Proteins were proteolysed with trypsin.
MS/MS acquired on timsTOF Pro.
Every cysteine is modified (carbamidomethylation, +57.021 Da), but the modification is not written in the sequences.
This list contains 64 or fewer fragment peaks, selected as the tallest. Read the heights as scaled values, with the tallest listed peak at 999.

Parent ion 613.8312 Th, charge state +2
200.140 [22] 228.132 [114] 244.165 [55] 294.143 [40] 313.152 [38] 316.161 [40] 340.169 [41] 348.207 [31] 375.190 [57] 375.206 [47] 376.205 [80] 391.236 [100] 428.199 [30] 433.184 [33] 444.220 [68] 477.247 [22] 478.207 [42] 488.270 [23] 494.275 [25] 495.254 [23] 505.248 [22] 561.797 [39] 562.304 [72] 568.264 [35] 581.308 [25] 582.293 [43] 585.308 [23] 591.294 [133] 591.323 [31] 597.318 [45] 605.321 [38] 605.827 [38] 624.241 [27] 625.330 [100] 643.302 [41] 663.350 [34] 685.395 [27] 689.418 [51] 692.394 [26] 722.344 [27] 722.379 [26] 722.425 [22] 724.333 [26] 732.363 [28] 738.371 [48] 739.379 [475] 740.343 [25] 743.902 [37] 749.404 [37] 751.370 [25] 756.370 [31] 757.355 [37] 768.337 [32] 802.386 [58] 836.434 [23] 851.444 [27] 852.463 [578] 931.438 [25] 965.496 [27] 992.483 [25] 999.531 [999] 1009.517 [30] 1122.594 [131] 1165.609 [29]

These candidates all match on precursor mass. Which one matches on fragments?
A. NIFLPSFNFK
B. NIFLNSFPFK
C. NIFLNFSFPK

Answer: C, NIFLNFSFPK. The b and y ions that match come to 5 for A, 8 for B and 10 for C.

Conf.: very high, 99%
Assignments: [(244.165, "y2+"), (391.236, "y3+"), (625.330, "y5+"), (739.379, "y6+"), (852.463, "y7+"), (999.531, "y8+"), (228.132, "b2+"), (375.206, "b3+"), (749.404, "b6+"), (836.434, "b7+"), (722.344, "y6-NH3+"), (585.308, "b5-NH3+"), (732.363, "b6-NH3+"), (965.496, "b8-H2O+"), (200.140, "a2+"), (605.321, "precursor-NH3++"), (605.827, "precursor-NH3++ isotope")]